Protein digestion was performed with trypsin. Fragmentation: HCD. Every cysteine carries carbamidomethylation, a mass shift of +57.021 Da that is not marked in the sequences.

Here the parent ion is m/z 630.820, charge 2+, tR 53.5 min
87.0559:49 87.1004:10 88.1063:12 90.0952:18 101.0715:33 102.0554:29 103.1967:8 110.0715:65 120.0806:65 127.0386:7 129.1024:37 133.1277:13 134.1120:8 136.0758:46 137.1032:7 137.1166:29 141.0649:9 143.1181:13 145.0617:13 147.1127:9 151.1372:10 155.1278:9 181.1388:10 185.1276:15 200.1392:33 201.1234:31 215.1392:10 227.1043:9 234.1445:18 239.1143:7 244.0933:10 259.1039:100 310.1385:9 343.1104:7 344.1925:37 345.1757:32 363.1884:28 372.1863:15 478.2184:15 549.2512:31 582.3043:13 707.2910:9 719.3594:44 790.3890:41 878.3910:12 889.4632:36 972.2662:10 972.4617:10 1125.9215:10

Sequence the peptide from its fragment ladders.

A precursor at m/z 630.820 with charge 2+ means a neutral mass of 1259.625 Da.

y series, reading in from the C-terminus, initial value water plus a proton (19.018):
y1 147.1127: +128.0949 = K
y2 234.1445: +87.0318 = S
y3 363.1884: +129.0439 = E
y4 478.2184: +115.0300 = a gap consistent with D
y5 549.2512: +71.0328 = A
y7 719.3594: +170.1082 = a gap consistent with A + V, or G + L/I
y8 790.3890: +71.0296 = A
y9 889.4632: +99.0742 = V
The whole peptide (MH+) lies 371.17 above the last y ion, matching residues left unassigned

We read the b series from the N-terminus, starting from a proton (1.007):
b2 145.0617: +144.0544 = a gap consistent with G + S
b3 259.1039: +114.0422 = N
b4 372.1863: +113.0824 = L/I

Putting the steps together: <144.0544>NLVA<170.1082>A<115.0300>ESK. This is not a full sequence. Mass does not tell L from I, so L stands for either.

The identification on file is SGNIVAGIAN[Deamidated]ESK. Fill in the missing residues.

144.0544 Da is SG, whose residues add up to 144.053.
170.1082 Da is GI, whose residues add up to 170.106.
115.0300 Da is N[Deamidated], whose residues add up to 115.027.
Total: 1259.636 Da calculated, 1259.625 Da from the precursor.

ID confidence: 90%
Peak identities:
87.0559 → imm N
102.0554 → imm E
129.1024 → y1-H2O
145.0617 → b2
147.1127 → y1
234.1445 → y2
259.1039 → b3
344.1925 → a4
345.1757 → y3-H2O
363.1884 → y3
372.1863 → b4
478.2184 → y4
549.2512 → y5
719.3594 → y7
790.3890 → y8
889.4632 → y9